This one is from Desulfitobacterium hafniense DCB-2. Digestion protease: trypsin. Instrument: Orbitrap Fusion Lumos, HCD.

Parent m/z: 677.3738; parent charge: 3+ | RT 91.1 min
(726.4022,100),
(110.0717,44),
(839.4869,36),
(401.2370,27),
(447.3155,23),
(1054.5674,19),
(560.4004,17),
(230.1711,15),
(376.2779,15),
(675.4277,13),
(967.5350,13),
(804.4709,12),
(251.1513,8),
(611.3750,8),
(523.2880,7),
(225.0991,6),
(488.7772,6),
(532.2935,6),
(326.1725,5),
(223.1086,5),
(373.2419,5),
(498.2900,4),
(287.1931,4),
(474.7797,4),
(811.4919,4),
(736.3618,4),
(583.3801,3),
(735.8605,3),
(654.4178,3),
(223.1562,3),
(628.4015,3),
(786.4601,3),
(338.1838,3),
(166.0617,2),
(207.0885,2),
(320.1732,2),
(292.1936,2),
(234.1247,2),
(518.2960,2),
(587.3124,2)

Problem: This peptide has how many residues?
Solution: Its length is 14 residues.

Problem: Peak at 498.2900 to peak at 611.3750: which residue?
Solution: Difference 113.0850, in line with leucine or isoleucine (L/I) (residue mass 113.0841).

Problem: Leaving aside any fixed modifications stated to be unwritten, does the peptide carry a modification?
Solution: Yes. Mods: a TMT 6/10/11-plex tag on the N-terminus and a TMT 6/10/11-plex tag on K14.

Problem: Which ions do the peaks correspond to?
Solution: y1 at 376.2779; y2 at 447.3155; y3 at 560.4004; y4 at 675.4277; y5 at 804.4709; y6 at 967.5350; y7 at 1054.5674; b1 at 287.1931; b2 at 401.2370; b3 at 498.2900; b4 at 611.3750; b5 at 726.4022; b6 at 839.4869; b7²⁺ at 488.7772; b8²⁺ at 532.2935; b11²⁺ at 735.8605; y5-H2O at 786.4601; y8-H2O²⁺ at 587.3124; b8-H2O²⁺ at 523.2880; a2 at 373.2419; a4 at 583.3801; a6 at 811.4919; int HS-H2O at 207.0885; int LH-CO at 223.1562; int HS at 225.0991; int LH at 251.1513; int LHS-H2O at 320.1732; int PLD at 326.1725; int LHS at 338.1838; immonium H at 110.0717; whole tag at 230.1711; b11²⁺ iso1 at 736.3618

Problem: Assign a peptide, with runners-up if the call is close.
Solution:
1. [+229.1629]-GNPLDLHSYEDIAK[+229.1629]	confident

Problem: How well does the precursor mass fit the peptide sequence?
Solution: m/z calculated: 677.3701. Resulting error: +5.4 ppm.